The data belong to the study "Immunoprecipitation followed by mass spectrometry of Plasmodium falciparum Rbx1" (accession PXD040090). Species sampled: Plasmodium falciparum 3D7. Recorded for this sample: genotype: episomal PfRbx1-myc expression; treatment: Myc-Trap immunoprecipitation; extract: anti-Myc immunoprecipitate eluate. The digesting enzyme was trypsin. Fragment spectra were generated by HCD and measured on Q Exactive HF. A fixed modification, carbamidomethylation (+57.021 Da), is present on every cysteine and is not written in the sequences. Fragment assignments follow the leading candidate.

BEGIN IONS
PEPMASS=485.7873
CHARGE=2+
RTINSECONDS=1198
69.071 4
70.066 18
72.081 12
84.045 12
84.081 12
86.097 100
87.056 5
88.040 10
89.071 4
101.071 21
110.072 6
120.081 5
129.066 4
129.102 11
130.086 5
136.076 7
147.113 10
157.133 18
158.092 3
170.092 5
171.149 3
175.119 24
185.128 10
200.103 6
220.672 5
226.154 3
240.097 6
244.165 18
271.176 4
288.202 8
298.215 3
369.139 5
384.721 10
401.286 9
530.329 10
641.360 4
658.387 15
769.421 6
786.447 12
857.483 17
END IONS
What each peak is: 175.12: y1; 288.20: y2; 401.29: y3; 530.33: y4; 658.39: y5; 786.45: y6; 857.48: y7; 185.13: b2; 158.09: y1-NH3; 271.18: y2-NH3; 641.36: y5-NH3; 769.42: y6-NH3; 384.72: y6-H2O++; 157.13: a2; 200.10: internal-AQ; 84.05: imm. E-H2O; 86.10: imm. L/I; 101.07: imm. Q
First choice: IAQQELLR
Assignment confidence: high
Molecular formula: C42H75N13O13; Calculated mass: 969.5607 Da; Share of listed intensity explained: 64%; Bonds covered: 7 of 7; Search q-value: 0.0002; Species: Plasmodium falciparum; Measured neutral mass: 969.560 Da; Stretches of unproven order: none